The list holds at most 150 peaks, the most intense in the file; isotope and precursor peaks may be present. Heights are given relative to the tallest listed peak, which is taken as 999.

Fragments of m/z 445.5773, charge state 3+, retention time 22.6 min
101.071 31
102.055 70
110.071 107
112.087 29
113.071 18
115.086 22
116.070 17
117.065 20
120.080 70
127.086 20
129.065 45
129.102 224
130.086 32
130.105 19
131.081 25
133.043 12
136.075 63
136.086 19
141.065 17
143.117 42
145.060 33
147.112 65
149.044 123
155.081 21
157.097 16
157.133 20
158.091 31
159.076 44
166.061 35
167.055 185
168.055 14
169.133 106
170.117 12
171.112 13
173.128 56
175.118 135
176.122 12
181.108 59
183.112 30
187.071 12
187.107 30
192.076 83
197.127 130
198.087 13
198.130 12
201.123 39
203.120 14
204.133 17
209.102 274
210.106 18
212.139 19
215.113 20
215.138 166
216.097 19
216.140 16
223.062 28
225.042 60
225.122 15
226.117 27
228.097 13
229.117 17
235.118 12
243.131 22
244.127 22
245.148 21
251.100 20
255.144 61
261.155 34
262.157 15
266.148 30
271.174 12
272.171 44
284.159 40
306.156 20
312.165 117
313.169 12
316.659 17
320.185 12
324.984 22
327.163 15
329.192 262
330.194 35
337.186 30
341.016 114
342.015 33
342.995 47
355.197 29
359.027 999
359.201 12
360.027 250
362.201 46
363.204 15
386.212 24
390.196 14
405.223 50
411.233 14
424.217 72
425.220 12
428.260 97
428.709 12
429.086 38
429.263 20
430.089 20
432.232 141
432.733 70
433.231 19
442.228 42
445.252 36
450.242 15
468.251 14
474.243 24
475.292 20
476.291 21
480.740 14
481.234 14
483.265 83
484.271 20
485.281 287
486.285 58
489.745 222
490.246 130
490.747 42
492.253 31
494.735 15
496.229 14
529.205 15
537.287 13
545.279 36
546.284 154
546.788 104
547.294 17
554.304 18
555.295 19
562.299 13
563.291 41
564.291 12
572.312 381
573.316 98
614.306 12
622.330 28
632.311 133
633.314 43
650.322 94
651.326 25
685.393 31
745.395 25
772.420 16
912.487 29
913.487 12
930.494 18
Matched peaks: y1+ +R 175.12 | y2+ +P 272.17 | y3+ +G 329.19 | y4+ +V 428.26 | y5+ +G 485.28 | y6+ +S 572.31 | y7+ +L 685.39 | y8+ +S 772.42 | y10+ +SA 930.49 | b2+ +AH 209.10 | b3+ +P 306.16 | b4+ +V 405.22 | b5+ +S 492.25 | b6+ +A 563.29 | b7+ +S 650.32 | y1-NH3+ 158.09 | y2-NH3+ 255.14 | y3-NH3+ 312.17 | y4-NH3+ 411.23 | y5-NH3+ 468.25 | y6-H2O+ 554.30 | y10-H2O+ 912.49 | b5-H2O+ 474.24 | b6-H2O+ 545.28 | b7-H2O+ 632.31 | b7-H2O++ 316.66 | b8-H2O+ 745.40 | a2+ 181.11 | a7+ 622.33 | int SGV-H2O 226.12 | int SGV 244.13 | int PVS-H2O 266.15 | int PVS 284.16 | int PVSA 355.20 | int PVSAS 442.23 | imm. H 110.07 | imm. R-NH3 112.09 | y1+ 13C 176.12 | b2+ 13C 210.11 | y3-NH3+ 13C 313.17 | y3+ 13C 330.19 | y4+ 13C 429.26 | y5+ 13C 486.29 | b6+ 13C 564.29 | y6+ 13C 573.32 | b7-H2O+ 13C 633.31 | b7+ 13C 651.33 | y10-H2O+ 13C 913.49
Putative peptide: AHPVSASLSGVGPR - 99%
Modified residues: none
Calculated mass: 1333.7102 Da
Share of listed intensity explained: 36%
Bond coverage: 12 of 13
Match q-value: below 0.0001
From protein: Mitochondrial carrier (PTTT1_LOCUS53234, A0A8J9X8P5)
Position in protein: 82-95
Organism: Phaeodactylum tricornutum

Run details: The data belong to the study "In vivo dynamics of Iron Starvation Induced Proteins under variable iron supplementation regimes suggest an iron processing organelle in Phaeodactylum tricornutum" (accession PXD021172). Taxon: Phaeodactylum tricornutum. Recorded for this sample: material: cells. Peptides were produced with trypsin as the protease. MS used: Q Exactive Plus.